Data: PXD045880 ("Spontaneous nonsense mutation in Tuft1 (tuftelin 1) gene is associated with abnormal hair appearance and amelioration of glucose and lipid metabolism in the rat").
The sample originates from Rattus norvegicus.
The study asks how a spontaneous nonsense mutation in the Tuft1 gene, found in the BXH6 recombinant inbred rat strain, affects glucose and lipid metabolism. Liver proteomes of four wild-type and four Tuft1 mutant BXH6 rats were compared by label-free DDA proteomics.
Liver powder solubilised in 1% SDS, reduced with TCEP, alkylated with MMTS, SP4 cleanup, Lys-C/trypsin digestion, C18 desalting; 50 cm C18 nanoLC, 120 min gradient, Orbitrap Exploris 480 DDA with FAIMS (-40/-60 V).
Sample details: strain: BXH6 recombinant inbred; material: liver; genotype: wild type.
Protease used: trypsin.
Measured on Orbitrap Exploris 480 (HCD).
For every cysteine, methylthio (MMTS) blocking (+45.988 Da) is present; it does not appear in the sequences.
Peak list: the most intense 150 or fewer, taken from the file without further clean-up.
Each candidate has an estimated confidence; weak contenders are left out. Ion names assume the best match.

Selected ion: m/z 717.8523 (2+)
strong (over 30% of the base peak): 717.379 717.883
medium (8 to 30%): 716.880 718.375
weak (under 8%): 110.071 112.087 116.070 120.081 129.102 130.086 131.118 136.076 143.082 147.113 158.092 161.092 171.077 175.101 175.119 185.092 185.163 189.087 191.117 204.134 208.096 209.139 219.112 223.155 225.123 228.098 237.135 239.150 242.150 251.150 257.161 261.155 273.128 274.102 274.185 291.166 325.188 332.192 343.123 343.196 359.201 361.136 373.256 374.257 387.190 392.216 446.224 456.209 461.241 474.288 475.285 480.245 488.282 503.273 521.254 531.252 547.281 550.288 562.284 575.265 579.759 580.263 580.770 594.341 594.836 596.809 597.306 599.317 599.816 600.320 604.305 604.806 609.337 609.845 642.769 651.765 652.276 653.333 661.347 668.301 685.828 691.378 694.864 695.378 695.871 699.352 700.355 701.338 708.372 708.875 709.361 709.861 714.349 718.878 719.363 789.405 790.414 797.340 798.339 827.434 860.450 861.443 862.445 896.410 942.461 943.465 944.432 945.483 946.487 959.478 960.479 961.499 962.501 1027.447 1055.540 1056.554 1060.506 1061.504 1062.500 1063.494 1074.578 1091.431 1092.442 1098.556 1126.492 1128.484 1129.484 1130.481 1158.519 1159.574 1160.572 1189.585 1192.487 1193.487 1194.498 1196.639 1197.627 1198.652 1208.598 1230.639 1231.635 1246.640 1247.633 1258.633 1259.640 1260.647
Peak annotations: 147.113 = y1; 261.155 = y2; 332.192 = y3; 461.241 = y4; 562.284 = y5; 661.347 = y6; 789.405 = y8; 860.450 = y9; 961.499 = y10; 1074.578 = y11; 1246.640 = y13; 189.087 = b2; 361.136 = b4; 575.265 = b6; 129.102 = y1-H2O; 130.086 = y1-NH3; 700.355 = y7-H2O; 701.338 = y7-NH3; 1056.554 = y11-H2O; 171.077 = b2-H2O; 228.098 = b3-H2O; 343.123 = b4-H2O; 456.209 = b5-H2O; 161.092 = a2; 274.102 = int TGD; 387.190 = int TGDI; 790.414 = y8 iso1; 962.501 = y10 iso1
Putative IDs: {"STGDITAAGVTEANK": "strong"}
Error: -6.8 ppm; Bond coverage: 11 of 14; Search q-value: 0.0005; Stretches of unproven order: S1-T2, G3-D4, A8-G9
Probably co-isolated: AFVRPSGTEDVVR (2+), giving 175.119 = y1; 219.112 = b2; 274.185 = y2; 373.256 = y3; 488.282 = y4; 718.375 = y6; 945.483 = b9; 959.478 = y9; 1060.506 = b10; 1159.574 = b11